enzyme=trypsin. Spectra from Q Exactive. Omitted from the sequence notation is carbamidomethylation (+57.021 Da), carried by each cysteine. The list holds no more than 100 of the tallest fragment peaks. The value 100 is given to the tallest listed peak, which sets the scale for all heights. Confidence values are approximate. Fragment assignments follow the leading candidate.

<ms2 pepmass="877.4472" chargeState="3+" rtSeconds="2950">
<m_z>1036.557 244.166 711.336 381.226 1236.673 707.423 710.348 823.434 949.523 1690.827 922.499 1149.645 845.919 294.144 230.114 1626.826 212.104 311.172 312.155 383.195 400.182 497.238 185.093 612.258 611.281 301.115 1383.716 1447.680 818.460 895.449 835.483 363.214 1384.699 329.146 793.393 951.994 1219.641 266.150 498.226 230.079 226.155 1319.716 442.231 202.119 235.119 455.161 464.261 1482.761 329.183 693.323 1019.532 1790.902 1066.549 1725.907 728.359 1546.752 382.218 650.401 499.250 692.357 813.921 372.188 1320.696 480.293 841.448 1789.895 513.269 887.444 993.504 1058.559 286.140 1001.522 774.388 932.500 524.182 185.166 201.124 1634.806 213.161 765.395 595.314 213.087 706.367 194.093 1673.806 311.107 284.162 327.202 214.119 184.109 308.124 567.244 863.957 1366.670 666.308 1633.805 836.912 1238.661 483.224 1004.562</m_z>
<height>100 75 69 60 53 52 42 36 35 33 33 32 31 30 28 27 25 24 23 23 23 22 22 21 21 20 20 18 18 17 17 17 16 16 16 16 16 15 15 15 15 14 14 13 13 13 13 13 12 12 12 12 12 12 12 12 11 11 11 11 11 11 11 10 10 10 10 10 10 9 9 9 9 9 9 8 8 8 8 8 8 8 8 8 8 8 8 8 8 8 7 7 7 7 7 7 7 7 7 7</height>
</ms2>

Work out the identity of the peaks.
- y2 +PK, 244.166
- y3 +H, 381.226
- y4 +V, 480.293
- y6 +GL, 650.401
- y7 +G, 707.423
- y8 +Q, 835.483
- y9 +N, 949.523
- y10 +S, 1036.557
- y11 +L, 1149.645
- y12 +S, 1236.673
- y13 +M(ox), 1383.716
- y13²⁺, 692.357
- y15 +SY, 1633.805
- y16 +G, 1690.827
- y16²⁺, 845.919
- y17 +V, 1789.895
- y17²⁺, 895.449
- y18²⁺ +L, 951.994
- y19²⁺ +V, 1001.522
- y20²⁺ +N, 1058.559
- b2 +QT, 230.114
- b3 +V, 329.183
- b7, 728.359
- b8 +L, 841.448
- y2-H2O, 226.155
- y3-H2O, 363.214
- y8-NH3, 818.460
- y9-NH3, 932.500
- y10-NH3, 1019.532
- y12-NH3, 1219.641
- y13-CH4SO, 1319.716
- y13-NH3, 1366.670
- y16-CH4SO, 1626.826
- y16-NH3, 1673.806
- y16-CH4SO²⁺, 813.921
- y16-H2O²⁺, 836.912
- y17-CH4SO, 1725.907
- b2-H2O, 212.104
- b2-NH3, 213.087
- b3-H2O, 311.172
- b3-NH3, 312.155
- b4-NH3, 383.195
- b5-H2O, 497.238
- b5-NH3, 498.226
- b6-H2O, 611.281
- b6-NH3, 612.258
- b7-H2O, 710.348
- b7-NH3, 711.336
- b8-H2O, 823.434
- b9-H2O, 922.499
- b11-H2O, 1066.549
- a2, 202.119
- int(VL-CO), 185.166
- int(TV), 201.124
- int(VL), 213.161
- int(NV), 214.119
- int(DN), 230.079
- int(HP), 235.119
- int(VAD), 286.140
- int(ADN), 301.115
- int(GSY), 308.124
- int(YM(ox)), 311.107
- int(NVL), 327.202
- int(DNV), 329.146
- int(VADN), 400.182
- int(DNVL), 442.231
- int(GSYM(ox)), 455.161
- y15 M+1, 1634.806
- y17 M+1, 1790.902

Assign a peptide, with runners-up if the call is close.
QTVADNVLVGSYM(ox)SLSNQGGLVHPK
Confidence in the match: near certain

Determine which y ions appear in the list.
y2, y3, y4, y6, y7, y8, y9, y10, y11, y12, y13, y15, y16, y17, y18, y19 and y20.

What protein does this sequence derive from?
Eukaryotic translation initiation factor 6 (TIF6, A0A2H3HAV9, Gibberella zeae), residues 140 to 164.

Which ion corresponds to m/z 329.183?
m/z 329.183 is due to b3, that is, the first 3 residues (QTV), charge 1+.

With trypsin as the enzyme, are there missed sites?
Missed cleavages: none.